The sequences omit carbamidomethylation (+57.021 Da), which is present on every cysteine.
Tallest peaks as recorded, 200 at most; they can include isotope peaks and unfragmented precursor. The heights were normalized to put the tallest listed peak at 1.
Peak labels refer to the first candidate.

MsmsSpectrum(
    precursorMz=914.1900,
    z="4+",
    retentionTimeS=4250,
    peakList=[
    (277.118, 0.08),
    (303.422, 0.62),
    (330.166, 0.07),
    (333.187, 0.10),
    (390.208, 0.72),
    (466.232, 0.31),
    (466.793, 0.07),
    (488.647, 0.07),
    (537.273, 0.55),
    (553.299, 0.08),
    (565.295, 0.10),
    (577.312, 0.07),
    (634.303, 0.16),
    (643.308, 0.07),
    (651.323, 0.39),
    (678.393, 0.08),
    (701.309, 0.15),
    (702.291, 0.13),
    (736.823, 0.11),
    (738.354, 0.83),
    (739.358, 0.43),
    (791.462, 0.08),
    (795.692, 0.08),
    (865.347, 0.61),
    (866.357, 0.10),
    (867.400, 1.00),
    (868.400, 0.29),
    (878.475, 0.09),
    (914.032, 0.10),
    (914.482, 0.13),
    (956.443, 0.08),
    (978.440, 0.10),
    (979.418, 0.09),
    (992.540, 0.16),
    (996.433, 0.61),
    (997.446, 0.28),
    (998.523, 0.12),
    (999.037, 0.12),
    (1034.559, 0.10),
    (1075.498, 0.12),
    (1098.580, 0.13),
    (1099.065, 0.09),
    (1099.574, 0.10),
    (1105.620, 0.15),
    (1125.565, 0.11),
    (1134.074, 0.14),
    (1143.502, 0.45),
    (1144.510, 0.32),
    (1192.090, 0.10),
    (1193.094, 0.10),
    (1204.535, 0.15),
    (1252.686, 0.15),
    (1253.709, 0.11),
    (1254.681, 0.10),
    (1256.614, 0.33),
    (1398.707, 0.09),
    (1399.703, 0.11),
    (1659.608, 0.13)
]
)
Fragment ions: y(3) +TGR 333.187 | y(4) +G 390.208 | y(5) +F 537.273 | y(6) +N 651.323 | y(7) +S 738.354 | y(8) +E 867.400 | y(9) +E 996.433 | y(10) +F 1143.502 | b(9) 956.443 | b(12)^2+ +LSE 643.308 | b(13) +L 1398.707 | b(18)^2+ 998.523 | b(20)^2+ +AE 1098.580 | b(21)^2+ +A 1134.074 | y(6)-NH3 634.303 | y(9)-H2O 978.440 | y(9)-NH3 979.418 | b(21)-NH3^2+ 1125.565 | EF internal 277.118 | LSE internal 330.166 | y(7) isotope 739.358 | y(8) isotope 868.400 | y(10) isotope 1144.510 | b(13) isotope 1399.703
Call: NMPKPEGTTLSELVEQKIAEADEFEESNFGTGR
Assignment confidence: fairly confident
Next best: none in contention
Modifications: none
Formula: C156H245N41O58S
Calculated mass: 3652.7203 Da
Matched intensity: 57%
Bond coverage: 14 of 32
Source protein: Ribosomal RNA processing protein 1 homolog (Dvir\GJ18264, B4M977)
Residues: 372-404
Taxon: Drosophila virilis
Order taken from the database: N1-T9, L10-E12, V14-I18, A19-E20, D22-E23, T31-R33

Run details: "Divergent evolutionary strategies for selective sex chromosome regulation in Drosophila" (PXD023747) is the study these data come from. The sample was prepared from Drosophila virilis. Sample conditions: treatment: FLAG pull-down of MSL2vir-FLAG; extract: anti-FLAG affinity purification, on-bead tryptic digest. Digestion was done with trypsin. Acquired on Q Exactive HF with HCD.